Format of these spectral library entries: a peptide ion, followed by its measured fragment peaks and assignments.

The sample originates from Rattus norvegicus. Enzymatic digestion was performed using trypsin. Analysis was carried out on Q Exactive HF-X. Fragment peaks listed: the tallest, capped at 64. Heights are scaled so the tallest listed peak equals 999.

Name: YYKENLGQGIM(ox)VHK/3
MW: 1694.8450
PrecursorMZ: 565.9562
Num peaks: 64
214.750 38
214.780 42
215.140 328
225.120 51
226.080 38
237.140 29
243.130 164
244.090 48
266.160 86 y2-H2O
272.170 58
284.170 185 y2
292.170 60
297.670 326
299.140 362 a2
318.150 27 internal-GIM(ox)
326.170 147
327.130 54 b2
344.140 40
346.200 592
350.690 28 y6++
357.180 31
374.210 28
383.240 60 y3
383.690 32
392.210 82
394.720 999
395.230 332
406.210 71 b6++
421.210 32 internal-YKE
423.230 30
434.720 37 b7++
440.240 28
443.230 37 y8++
445.250 36
466.280 73 y4-CH4SO
468.250 36
485.270 35 internal-KENL
497.280 152
530.280 114 y4
547.290 104
554.280 29
594.340 439
621.330 32 y11++
636.390 121
641.290 27
653.370 61 y12-CH4SO++
675.350 67
685.360 71 y12++
685.880 42
691.390 715
698.320 101 b5
700.380 200 y6
747.410 55
766.900 26 y13++
788.440 648
811.420 79 y7-NH3
821.470 74
828.450 36 y7
845.470 28
850.440 28
868.440 74 y8-NH3
885.450 126 y8
886.470 29
889.490 150
Posterior probability: 99%

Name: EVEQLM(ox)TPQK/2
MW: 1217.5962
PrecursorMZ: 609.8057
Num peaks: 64
201.120 999 a2
202.130 78
211.110 300 b2-H2O
212.110 42
215.140 83
221.080 57
226.120 280 internal-PQ
229.120 214 b2
239.090 123
240.100 340
244.130 49
257.160 47 y2-H2O
258.110 229 internal-EQ
258.150 125
275.170 55 y2
285.010 131
299.060 132
308.160 66
325.190 44
337.190 103
340.150 247 b3-H2O
353.180 110
354.220 60
355.070 736
357.180 84
372.160 53
372.220 895 y3
372.280 46
373.230 141
415.040 57
419.000 69
422.220 76 y7-H2O++
446.230 81
454.740 49
455.260 134 y4-H2O
468.210 126 b4-H2O
473.270 438 y4
474.280 73
478.240 76
483.190 44
500.220 43
521.270 51
527.760 50
556.310 116 y5-CH4SO
581.300 81 b5-H2O
600.290 45
601.270 51
602.290 85 y5-H2O
620.310 448 y5
669.400 161
715.390 57 y6-H2O
733.390 487 y6
780.430 105
797.450 70 y7-CH4SO
844.420 157 y7-NH3
861.450 203 y7
877.400 58
908.490 59
909.470 45
926.490 172 y8-CH4SO
927.510 51
955.460 62
972.480 62 y8-H2O
990.490 286 y8
Posterior probability: 99%